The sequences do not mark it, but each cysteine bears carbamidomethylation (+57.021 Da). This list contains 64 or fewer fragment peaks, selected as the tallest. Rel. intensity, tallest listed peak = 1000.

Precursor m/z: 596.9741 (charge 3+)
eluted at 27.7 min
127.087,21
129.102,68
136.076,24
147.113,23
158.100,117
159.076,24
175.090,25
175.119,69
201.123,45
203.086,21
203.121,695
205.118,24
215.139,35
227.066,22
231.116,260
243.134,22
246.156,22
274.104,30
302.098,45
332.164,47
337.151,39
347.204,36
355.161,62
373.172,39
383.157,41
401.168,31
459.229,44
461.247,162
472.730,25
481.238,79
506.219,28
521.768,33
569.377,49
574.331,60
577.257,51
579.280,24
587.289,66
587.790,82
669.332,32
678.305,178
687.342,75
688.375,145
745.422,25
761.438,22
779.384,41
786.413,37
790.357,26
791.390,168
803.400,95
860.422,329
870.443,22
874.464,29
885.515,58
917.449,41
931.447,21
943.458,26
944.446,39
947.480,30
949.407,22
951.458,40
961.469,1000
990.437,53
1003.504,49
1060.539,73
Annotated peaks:
b6	687.342
y1-H2O	129.102
y8	1003.504
b7	786.413
b6-H2O	669.332
y7	874.464
y6	745.422
y1	147.113
Best match: SRLDQSVEENQDLKK [very likely, 90%]
Molecular formula: C73H125N23O29
Bonds covered: 5 of 14
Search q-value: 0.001
Observed mass: 1787.900 Da
Probable co-eluting peptide: MVTGDNINTAR (2+, m/z 596.29): y1 175.119, b2 231.116, y2 246.156, b3 332.164, y3 347.204, y4 461.247, y5 574.331, y6 688.375, y7 803.400, y8 860.422, y9 961.469, y10 1060.539

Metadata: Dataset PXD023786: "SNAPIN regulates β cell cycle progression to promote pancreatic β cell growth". Taxon: Mus musculus. The sample: strain: Min6; material: pancreatic beta cell line cells; treatment: anti-Flag pull-down; extract: Flag immunoprecipitation eluate. Proteolytic enzyme: trypsin. MS instrument: Orbitrap Fusion Lumos | fragmentation: HCD.